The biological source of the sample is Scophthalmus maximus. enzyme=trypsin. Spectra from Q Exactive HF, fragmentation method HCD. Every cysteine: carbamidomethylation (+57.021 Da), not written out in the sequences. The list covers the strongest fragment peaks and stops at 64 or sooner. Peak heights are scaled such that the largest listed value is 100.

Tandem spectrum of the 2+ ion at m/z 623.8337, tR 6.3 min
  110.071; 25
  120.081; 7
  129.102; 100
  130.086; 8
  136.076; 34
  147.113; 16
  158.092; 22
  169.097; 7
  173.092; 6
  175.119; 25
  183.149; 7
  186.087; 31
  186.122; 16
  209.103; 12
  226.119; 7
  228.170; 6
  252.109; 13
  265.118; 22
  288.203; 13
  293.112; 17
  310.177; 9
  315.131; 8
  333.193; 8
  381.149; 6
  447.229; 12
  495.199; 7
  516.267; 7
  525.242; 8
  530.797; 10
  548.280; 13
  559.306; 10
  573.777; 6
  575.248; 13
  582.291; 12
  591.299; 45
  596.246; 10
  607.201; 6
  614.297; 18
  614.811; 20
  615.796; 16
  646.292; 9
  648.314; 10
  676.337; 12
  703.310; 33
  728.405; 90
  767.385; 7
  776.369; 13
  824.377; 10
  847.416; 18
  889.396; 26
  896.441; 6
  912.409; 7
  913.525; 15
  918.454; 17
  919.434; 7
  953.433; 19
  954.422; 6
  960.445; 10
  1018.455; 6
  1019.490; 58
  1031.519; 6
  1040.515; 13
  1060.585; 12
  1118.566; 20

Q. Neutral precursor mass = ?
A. Using (m/z − 1.00728) × 2, the mass is 1245.653 Da.

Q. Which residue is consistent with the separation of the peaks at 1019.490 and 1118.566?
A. For a gap of 99.076, the match is valine (V), with residue mass 99.068.

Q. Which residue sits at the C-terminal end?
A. It is arginine (R).

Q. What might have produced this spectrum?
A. KVTAAQACELR (99%)

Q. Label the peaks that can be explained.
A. 1019.490 y(9); 175.119 y(1); 158.092 y(1)-NH3; 1118.566 y(10); 847.416 y(7); 918.454 y(8); 776.369 y(6); 288.203 y(2); 648.314 y(5); 228.170 b(2)

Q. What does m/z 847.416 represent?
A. That peak, m/z 847.416, is y(7): the last 7 residues (AQACELR), charge 1+.

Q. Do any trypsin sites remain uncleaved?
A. No cut occurred after K1, so the count is 1.

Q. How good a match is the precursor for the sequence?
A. The calculated m/z is 623.8323, so the error is +2.3 ppm.

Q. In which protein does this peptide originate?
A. Enoyl-CoA delta isomerase 2 (eci2, A0A8D3AGF6), residues 293 to 303; the same sequence is also encoded elsewhere (other genes: 1).